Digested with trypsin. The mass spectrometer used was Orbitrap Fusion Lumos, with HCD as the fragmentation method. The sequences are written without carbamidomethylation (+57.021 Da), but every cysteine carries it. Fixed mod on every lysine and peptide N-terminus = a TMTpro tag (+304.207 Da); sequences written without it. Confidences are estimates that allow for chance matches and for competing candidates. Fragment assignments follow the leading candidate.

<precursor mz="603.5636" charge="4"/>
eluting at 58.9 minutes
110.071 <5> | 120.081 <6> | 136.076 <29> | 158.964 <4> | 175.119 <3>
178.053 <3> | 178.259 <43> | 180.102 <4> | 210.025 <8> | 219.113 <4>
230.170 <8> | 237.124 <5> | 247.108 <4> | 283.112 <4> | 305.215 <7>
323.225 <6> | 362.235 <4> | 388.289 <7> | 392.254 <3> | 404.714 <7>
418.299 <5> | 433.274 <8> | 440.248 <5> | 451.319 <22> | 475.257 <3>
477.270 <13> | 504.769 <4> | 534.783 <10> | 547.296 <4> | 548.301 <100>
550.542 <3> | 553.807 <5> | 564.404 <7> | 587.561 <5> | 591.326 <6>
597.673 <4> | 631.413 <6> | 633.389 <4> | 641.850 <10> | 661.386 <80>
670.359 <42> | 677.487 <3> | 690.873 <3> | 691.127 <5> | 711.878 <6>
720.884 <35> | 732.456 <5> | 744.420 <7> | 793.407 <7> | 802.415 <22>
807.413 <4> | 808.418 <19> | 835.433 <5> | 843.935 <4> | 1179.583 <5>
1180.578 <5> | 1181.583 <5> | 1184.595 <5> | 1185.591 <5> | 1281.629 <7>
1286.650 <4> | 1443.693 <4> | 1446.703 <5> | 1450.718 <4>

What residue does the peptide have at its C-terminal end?
It is lysine (K).

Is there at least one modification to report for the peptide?
Yes, record oxidation on M5.

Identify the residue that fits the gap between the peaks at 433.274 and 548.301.
Observed difference: 115.027. Matching residue: aspartate (D). Residue mass: 115.027.

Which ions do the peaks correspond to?
451.319: y1 +K; 477.270: y4++ +CWR; 534.783: y5++ +D; 591.326: y6++ +L; 641.850: y7++ +T; 670.359: y8++ +G; 720.884: y9++ +T; 802.415: y10++ +Y; 362.235: b1 +G; 433.274: b2 +A; 548.301: b3 +D; 661.386: b4 +I; 808.418: b5 +M(+15.99); 711.878: y9-H2O++; 793.407: y10-H2O++; 744.420: b5-CH4SO; 633.389: a4; 587.561: precursor-CH4SO++++; 136.076: immonium Y; 305.215: cleaved tag

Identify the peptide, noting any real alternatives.
GADIM(+15.99)YTGTLDCWRK
ID confidence: confident, 99%

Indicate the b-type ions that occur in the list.
b1, b2, b3, b4 and b5.

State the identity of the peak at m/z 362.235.
The identity of the m/z 362.235 peak is b1: the first residue (G), charge 1+.

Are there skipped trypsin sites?
1 skipped, after R14.